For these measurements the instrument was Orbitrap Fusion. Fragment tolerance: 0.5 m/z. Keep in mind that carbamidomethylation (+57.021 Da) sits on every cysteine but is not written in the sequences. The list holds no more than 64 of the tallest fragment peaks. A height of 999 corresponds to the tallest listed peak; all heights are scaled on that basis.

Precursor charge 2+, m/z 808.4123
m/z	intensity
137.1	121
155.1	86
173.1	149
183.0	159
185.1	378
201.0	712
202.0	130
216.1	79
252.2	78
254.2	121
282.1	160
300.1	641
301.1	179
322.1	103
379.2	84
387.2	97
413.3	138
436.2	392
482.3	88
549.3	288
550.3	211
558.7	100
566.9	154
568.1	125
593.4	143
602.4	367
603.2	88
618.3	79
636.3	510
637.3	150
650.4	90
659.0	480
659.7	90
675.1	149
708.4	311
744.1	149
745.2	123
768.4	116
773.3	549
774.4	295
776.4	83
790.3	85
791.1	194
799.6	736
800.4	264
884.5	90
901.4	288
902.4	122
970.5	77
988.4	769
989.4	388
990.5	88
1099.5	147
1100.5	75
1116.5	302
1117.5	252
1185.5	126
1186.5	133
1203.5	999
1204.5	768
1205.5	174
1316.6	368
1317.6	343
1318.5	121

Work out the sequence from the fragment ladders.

Taking the precursor at m/z 808.4123 with its charge of 2+, we get a neutral mass of 1614.810 Da.

Take water plus a proton (19.018) as the start and read the y series from the C-terminus:
y(n) 185.1: +166.1 = an unassigned stretch
y(n) 322.1: +137.0 = H
y(n) 379.2: +57.1 = G
y(n) 436.2: +57.0 = G
y(n) 549.3: +113.1 = L/I
y(n) 636.3: +87.0 = S
y(n) 773.3: +137.0 = H
y(n) 901.4: +128.1 = K/Q
y(n) 988.4: +87.0 = S
y(n) 1116.5: +128.1 = K/Q
y(n) 1203.5: +87.0 = S
y(n) 1316.6: +113.1 = L/I
Gap between the last y ion and the whole peptide (MH+): 299.2 = a gap that fits L/I + W (order open)

b series read N-terminus first; origin at a proton (1.007):
b2 201.0: +200.0 = a gap that fits A + E, or L/I + S, or T + V (order open)
b3 300.1: +99.1 = V
b4 413.3: +113.2 = L/I

These singly charged ions give only part of the sequence: [gap 200.0]VLS(K/Q)S(K/Q)HSLGGH[gap 166.1]. L is written for L/I.

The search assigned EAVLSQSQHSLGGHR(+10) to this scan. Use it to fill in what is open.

- EA: calculated 200.080, observed 200.0
- R(+10): calculated 166.109, observed 166.1
The peptide's calculated mass is 1614.810 Da.

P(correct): 99%
Peak assignments: 185.1 [y1], 322.1 [y2], 379.2 [y3], 436.2 [y4], 549.3 [y5], 636.3 [y6], 773.3 [y7], 387.2 [y7^2], 901.4 [y8], 988.4 [y9], 1116.5 [y10], 558.7 [y10^2], 1203.5 [y11], 602.4 [y11^2], 1316.6 [y12], 659.0 [y12^2], 708.4 [y13^2], 744.1 [y14^2], 201.0 [b2], 300.1 [b3], 413.3 [b4], 618.3 [y6-18], 970.5 [y9-18], 1099.5 [y10-17], 1185.5 [y11-18], 1186.5 [y11-17], 183.0 [b2-18], 282.1 [b3-18], 173.1 [a2], 799.6 [prec-18^2], 637.3 [y6 13C], 774.4 [y7 13C], 902.4 [y8 13C], 989.4 [y9 13C], 1100.5 [y10-17 13C], 1117.5 [y10 13C], 1204.5 [y11 13C], 1317.6 [y12 13C]